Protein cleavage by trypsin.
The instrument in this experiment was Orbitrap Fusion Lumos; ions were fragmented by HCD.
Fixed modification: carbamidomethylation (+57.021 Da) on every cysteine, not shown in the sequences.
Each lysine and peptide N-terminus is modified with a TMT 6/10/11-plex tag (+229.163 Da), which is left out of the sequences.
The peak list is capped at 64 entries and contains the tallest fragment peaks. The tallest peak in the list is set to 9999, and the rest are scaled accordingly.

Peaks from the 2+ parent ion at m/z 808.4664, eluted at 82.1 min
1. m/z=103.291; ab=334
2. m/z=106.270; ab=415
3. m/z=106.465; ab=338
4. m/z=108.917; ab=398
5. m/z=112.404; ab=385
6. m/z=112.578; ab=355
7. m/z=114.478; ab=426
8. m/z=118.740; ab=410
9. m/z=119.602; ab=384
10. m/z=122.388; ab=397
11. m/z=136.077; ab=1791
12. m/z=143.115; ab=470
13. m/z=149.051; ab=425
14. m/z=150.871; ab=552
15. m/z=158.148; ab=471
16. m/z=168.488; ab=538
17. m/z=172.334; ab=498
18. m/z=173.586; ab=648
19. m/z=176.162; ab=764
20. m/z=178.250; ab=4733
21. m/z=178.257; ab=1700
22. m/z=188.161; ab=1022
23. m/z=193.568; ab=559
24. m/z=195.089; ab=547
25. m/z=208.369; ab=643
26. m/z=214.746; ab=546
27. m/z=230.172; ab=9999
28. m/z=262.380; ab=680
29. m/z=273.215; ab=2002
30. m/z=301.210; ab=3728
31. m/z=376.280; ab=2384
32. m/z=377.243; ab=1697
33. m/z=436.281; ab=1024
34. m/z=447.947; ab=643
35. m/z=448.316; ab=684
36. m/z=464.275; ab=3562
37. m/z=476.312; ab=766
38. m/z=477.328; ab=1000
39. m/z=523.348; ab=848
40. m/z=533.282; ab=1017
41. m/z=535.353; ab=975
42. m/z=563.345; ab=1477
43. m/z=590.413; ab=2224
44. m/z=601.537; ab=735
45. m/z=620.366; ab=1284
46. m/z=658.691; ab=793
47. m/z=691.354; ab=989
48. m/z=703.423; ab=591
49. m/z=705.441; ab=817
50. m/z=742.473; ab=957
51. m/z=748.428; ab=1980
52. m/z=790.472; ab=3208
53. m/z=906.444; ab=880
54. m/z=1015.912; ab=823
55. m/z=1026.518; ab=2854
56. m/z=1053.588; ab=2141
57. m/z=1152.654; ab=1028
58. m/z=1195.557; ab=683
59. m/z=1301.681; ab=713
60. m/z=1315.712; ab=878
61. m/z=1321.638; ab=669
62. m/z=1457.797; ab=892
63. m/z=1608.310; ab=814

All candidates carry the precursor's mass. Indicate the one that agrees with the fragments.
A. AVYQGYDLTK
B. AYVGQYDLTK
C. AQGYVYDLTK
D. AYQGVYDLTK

B: AYVGQYDLTK.

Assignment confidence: secure, 99%
Fragment assignments: y1 376.280 | y2 477.328 | y3 590.413 | y4 705.441 | y7 1053.588 | y8 1152.654 | y9 1315.712 | b1 301.210 | b2 464.275 | b3 563.345 | b4 620.366 | b5 748.428 | b7 1026.518 | a1 273.215 | a2 436.281 | a3 535.353 | imm(Y) 136.077 | whole tag 230.172